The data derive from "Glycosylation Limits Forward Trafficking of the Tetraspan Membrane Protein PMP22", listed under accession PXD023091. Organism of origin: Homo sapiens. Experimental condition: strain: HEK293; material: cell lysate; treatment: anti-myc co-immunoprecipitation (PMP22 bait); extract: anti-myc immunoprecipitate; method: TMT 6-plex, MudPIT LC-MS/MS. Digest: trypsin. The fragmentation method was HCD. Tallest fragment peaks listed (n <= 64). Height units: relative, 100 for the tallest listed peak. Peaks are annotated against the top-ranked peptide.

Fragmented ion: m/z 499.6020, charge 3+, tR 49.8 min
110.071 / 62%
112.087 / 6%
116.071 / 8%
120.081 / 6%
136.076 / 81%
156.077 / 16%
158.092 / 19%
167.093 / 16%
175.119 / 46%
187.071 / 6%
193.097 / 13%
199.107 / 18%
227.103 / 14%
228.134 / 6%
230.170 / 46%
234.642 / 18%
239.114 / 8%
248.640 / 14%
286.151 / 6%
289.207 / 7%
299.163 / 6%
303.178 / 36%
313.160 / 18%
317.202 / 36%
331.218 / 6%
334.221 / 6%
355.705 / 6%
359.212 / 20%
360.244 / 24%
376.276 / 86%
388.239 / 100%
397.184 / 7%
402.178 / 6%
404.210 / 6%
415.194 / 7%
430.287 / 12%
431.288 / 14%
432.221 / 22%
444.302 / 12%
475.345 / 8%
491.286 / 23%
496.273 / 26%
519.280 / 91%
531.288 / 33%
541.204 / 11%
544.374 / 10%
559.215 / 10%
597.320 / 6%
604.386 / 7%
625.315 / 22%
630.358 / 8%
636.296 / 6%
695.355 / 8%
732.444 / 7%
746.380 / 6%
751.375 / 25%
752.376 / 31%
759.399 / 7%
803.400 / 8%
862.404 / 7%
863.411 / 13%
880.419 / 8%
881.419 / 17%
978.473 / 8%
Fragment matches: y1 (175.12), y2 (303.18), y4 (531.29), y5 (630.36), y6 (759.40), b1 (359.21), b2 (496.27), b2²⁺ (248.64), b3 (625.32), b3²⁺ (313.16), y1-NH3 (158.09), y2-NH3 (286.15), a1 (331.22), a3 (597.32), H immonium (110.07), R-NH3 immonium (112.09), tag ion (230.17)
Assignment: [+229.1629]-EHEIEVIDQR
Estimated probability: 99%
Next best: -
Modified residues: a TMT 6/10/11-plex tag on the N-terminus; Calculated monoisotopic mass: 1495.7834 Da; Error: +0.5 ppm; Intensity explained: 30%; Cleavages seen: 8 of 9; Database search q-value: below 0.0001; Order taken from the database: I7-D8